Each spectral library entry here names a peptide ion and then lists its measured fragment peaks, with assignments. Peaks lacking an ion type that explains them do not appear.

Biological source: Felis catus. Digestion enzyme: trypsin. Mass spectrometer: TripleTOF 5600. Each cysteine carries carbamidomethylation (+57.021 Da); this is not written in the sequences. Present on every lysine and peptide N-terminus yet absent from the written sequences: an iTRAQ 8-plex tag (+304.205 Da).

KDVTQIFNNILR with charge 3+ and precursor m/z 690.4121
175.119 92 y1
305.211 21 cleaved tag
426.770 100 b2++
476.305 22 b3++
498.304 22 y4-NH3
515.329 20 y4
590.871 25 b5++
629.371 25 y5
737.505 25 b1
776.447 51 y6
889.525 51 y7
1017.567 25 y8
1217.688 55 y10
1293.783 38 b6
Match probability: 99%

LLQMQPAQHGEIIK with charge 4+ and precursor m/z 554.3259
101.072 10 Q immonium
104.054 10 M immonium
110.072 23 H immonium
169.097 6 int. PA
195.088 6 int. HG
242.151 7 int. LQ
260.106 6 int. QM
297.157 16 int. QPA
305.213 18 cleaved tag
306.121 8 int. HGE-H2O
324.131 7 int. HGE
390.296 10 a1
418.295 100 b1
451.317 37 y1
503.388 6 a2
531.378 45 b2
564.395 11 y2
620.280 9 int. PAQHGE
659.442 47 b3
677.477 6 y3
790.479 7 b4
863.559 10 y5
1000.611 7 y6
1296.745 11 y9
Match probability: 99%

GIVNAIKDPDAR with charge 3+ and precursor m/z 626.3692
158.095 6 y1-NH3
175.120 22 y1
213.087 4 int. DP
229.128 7 y2-NH3
246.158 100 y2
305.211 9 cleaved tag
362.232 33 b1
441.211 4 y4-NH3
447.326 10 a2
458.242 49 y4
475.310 17 b2
573.268 4 y5
574.386 10 b3
688.421 10 b4
759.477 8 b5
872.552 5 b6
1419.856 9 b8
1877.110 14 parent
Match probability: 99%

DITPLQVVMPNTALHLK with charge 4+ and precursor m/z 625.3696
313.151 16 int. PNT
339.205 38 int. PLQ
420.238 100 b1
451.317 77 y1
497.274 12 int. PNTAL
533.322 48 b2
564.409 26 y2
599.365 16 y8++
616.355 60 b3-H2O
634.376 97 b3
701.463 33 y3
844.501 15 b5
1179.715 16 y8-H2O
1197.731 14 y8
1328.782 15 y9
Match probability: 99%

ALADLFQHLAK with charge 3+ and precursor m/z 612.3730
110.073 94 H immonium
305.208 51 cleaved tag
376.251 45 b1
451.314 100 y1
489.342 26 b2
522.350 50 y2
560.375 31 b3
635.427 25 y3
675.389 67 b4
788.485 26 b5
1063.595 28 b7
Match probability: 90%